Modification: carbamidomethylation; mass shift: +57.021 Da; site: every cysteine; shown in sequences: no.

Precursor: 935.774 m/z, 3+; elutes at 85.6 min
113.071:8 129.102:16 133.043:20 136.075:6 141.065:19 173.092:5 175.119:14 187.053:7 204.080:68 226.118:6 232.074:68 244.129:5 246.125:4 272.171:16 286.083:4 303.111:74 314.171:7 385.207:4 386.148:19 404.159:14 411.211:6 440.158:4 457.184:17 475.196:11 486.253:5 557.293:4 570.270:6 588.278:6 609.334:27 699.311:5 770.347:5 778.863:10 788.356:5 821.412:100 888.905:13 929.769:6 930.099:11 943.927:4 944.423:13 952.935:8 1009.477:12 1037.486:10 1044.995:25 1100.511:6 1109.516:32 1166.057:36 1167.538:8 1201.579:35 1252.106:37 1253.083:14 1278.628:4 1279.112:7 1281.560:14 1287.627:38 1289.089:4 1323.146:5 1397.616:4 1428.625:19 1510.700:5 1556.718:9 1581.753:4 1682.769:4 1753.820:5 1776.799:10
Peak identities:
175.119 y1 +R
609.334 y5
821.412 y7 +PD
411.211 y7++
1037.486 y9 +TD
1281.560 y11 +DE
1428.625 y12 +F
1556.718 y13 +K
778.863 y13++
1776.799 y15 +GY
888.905 y15++
952.935 y16++ +Q
1009.477 y17++ +L
1044.995 y18++ +A
1109.516 y19++ +E
1166.057 y20++ +L
1201.579 y21++ +A
1252.106 y22++ +T
1287.627 y23++ +A
1323.146 y24++ +A
232.074 b2 +CA
303.111 b3 +A
404.159 b4 +T
475.196 b5 +A
588.278 b6 +L
788.356 b8 +EA
943.927 y16-H2O++
944.423 y16-NH3++
1100.511 y19-H2O++
1279.112 y23-NH3++
386.148 b4-H2O
457.184 b5-H2O
570.270 b6-H2O
699.311 b7-H2O
770.347 b8-H2O
133.043 a1
204.080 a2
929.769 p-H2O+++
930.099 p-NH3+++
173.092 AT internal
226.118 AAT-H2O internal
244.129 AAT internal
314.171 ALE internal
385.207 ALEA internal
136.075 imm Y
Peptide: CAATALEALQGYKFDETDPDSYALR
Posterior probability: 99%
Alternatives: none found
Calculated mass: 2804.2963 Da | Intensity explained: 86% | Backbone bonds with an ion: 17 of 24 | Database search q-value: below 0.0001 | Precursor neutral mass: 2804.300 Da | Order taken from the database: G11-Y12, D15-E16, T17-D18, P19-D20, S21-L24

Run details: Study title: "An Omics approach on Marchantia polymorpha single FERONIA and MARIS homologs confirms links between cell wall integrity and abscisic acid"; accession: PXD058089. The sample is from Marchantia polymorpha. Conditions of this sample: run type: fraction series; material: thallus with rhizoids; pooled conditions: Tak-1, Tak-2, Mpfer-1, Mpmri-1; extract: strong cation exchange fractionation; fraction: SCX fraction 8. Enzyme: trypsin. Fragment spectra were generated by HCD and measured on Q Exactive Plus.